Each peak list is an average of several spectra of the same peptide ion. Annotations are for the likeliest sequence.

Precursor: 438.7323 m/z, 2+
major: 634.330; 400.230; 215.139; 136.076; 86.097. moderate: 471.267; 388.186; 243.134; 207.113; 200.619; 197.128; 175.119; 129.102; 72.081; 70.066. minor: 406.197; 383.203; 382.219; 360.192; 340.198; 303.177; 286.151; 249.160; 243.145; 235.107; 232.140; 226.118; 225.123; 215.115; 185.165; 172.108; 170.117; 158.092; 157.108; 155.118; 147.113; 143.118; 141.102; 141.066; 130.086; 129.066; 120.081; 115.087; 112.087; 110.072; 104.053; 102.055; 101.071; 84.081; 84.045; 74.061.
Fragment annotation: 175.119 [y1 +R], 232.140 [y2 +G], 303.177 [y3 +A], 400.230 [y4 +P], 200.619 [y4++], 471.267 [y5 +A], 634.330 [y6 +Y], 243.134 [b2 +EI], 406.197 [b3 +Y], 157.108 [y1-H2O], 158.092 [y1-NH3], 215.115 [y2-NH3], 286.151 [y3-NH3], 382.219 [y4-H2O], 383.203 [y4-NH3], 225.123 [b2-H2O], 388.186 [b3-H2O], 102.055 [a1], 215.139 [a2], 101.071 [int. AG-CO], 129.066 [int. AG], 207.113 [int. YA-CO], 226.118 [int. PAG], 235.107 [int. YA], 70.066 [P immonium], 84.045 [E-H2O immonium], 86.097 [L/I immonium], 112.087 [R-NH3 immonium], 136.076 [Y immonium]
Sequence: EIYAPAGR
Match confidence: 99%
Alternative assignments: -
PTMs: none | Cleavages seen: 6 of 7 | Source protein: Thiol:disulfide interchange protein DsbG (dsbG, P77202) | Location: 88-95

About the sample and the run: Taxon: Escherichia coli. For these spectra the fragmentation method was HCD.